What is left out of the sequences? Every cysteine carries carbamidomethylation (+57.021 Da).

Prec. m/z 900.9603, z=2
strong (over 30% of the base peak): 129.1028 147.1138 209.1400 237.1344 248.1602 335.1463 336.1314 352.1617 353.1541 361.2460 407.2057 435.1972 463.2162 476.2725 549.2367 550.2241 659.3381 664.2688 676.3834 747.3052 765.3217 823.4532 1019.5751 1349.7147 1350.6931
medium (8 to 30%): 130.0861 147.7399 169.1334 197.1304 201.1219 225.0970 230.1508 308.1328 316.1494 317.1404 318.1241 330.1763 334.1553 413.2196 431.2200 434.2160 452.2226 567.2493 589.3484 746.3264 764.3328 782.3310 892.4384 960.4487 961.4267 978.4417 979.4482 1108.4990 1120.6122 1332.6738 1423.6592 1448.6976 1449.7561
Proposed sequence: QSHVDNTPVFSLDLTK (0.99)
PTMs: none
Explained intensity: 80%
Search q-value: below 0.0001
Protein match: Aminopeptidase (pepC, A0A0H2ZR44)
Protein positions: 42-57
Taxon: Streptococcus pneumoniae
Measured neutral mass: 1799.906 Da
Stretches of unproven order: Q1-H3, P8-V9
Peak assignments:
y1-H2O 129.1028
y1-NH3 130.0861
y1 147.1138
int SL 201.1219
int HV-CO 209.1400
int SH 225.0970
y2-H2O 230.1508
int HV 237.1344
y2 248.1602
int SLD 316.1494
b3-H2O 335.1463
b3-NH3 336.1314
int HVD 352.1617
b3 353.1541
y3 361.2460
b4-H2O 434.2160
b4-NH3 435.1972
b4 452.2226
int FSLD 463.2162
y4 476.2725
b5-H2O 549.2367
b5-NH3 550.2241
b5 567.2493
y5 589.3484
int PVFSLD 659.3381
b6-NH3 664.2688
y6 676.3834
b7-H2O 764.3328
b7-NH3 765.3217
b7 782.3310
y7 823.4532
prec-NH3^2 892.4384
b9-H2O 960.4487
b9-NH3 961.4267
y9 1019.5751
b10-NH3 1108.4990
y10 1120.6122
y12-NH3 1332.6738
y12 1349.7147
b13-NH3 1423.6592

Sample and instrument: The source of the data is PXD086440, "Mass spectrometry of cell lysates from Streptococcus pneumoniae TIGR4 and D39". Species in the dataset: Streptococcus pneumoniae TIGR4 and Streptococcus pneumoniae D39. Filtered lysates separated on Superdex 75 SEC; fractions 4-5 concentrated (10 kDa cutoff), run on 12% SDS-PAGE, Coomassie-stained bands excised and trypsin-digested; LC-MS/MS on Q Exactive HF. Conditions of this sample: strain: TIGR4; genotype: wild type; material: cell lysate; extract: size-exclusion fractions 4-5, >10 kDa, SDS-PAGE band. Enzyme used for proteolysis: trypsin. The mass spectrometer was Q Exactive HF.